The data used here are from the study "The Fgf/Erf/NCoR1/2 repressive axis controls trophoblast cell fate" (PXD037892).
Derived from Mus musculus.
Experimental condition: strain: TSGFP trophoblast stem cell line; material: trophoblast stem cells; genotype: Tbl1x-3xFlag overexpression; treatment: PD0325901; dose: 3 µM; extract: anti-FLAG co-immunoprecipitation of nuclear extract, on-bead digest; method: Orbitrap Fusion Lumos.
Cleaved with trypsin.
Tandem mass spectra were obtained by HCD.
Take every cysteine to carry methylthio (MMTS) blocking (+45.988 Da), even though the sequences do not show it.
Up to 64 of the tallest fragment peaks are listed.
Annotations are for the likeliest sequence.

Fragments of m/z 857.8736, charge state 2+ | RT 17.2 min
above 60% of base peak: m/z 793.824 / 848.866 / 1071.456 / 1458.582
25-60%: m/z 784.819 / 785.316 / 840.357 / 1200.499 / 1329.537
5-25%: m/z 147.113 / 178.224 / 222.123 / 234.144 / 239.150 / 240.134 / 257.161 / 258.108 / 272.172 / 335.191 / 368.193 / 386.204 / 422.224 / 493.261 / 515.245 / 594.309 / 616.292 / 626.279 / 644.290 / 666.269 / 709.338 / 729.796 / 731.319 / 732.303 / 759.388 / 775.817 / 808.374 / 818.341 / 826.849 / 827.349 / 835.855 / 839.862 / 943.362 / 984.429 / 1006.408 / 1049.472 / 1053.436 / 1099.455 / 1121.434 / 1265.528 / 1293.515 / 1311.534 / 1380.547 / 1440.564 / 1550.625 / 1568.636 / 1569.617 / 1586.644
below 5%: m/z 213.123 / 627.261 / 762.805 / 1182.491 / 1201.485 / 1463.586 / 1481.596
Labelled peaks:
147.11	y1+
234.14	y2+
239.15	b2-H2O+
240.13	b2-NH3+
257.16	b2+
258.11	internal QE
335.19	y3+
368.19	b3-H2O+
386.20	b3+
422.22	y4+
493.26	y5+
515.25	b4+
594.31	y6+
616.29	a5+
626.28	b5-H2O+
627.26	b5-NH3+
644.29	b5+
709.34	y7+
729.80	y13++
732.30	b13-H2O++
775.82	b14-H2O++
784.82	b14++
785.32	y14-NH3++
793.82	y14++
848.87	precursor-H2O++
1006.41	b8+
1053.44	y10-H2O+
1071.46	y10+
1121.43	b9+
1182.49	y11-H2O+
1200.50	y11+
1265.53	a11+
1293.52	b11+
1311.53	y12-H2O+
1329.54	y12+
1380.55	b12+
1440.56	y13-H2O+
1458.58	y13+
1463.59	b13-H2O+
1481.60	b13+
1550.63	b14-H2O+
1568.64	b14+
1569.62	y14-NH3+
1586.64	y14+
Sequence: KQEEEPQDDTASTSK with a sodium ion in place of a proton (+21.982 Da); the site is not settled
ID confidence: 90%
From protein: Nucleolar RNA helicase 2 (Ddx21, Q9JIK5)
Protein positions: 78-92
Measured neutral mass: 1713.733 Da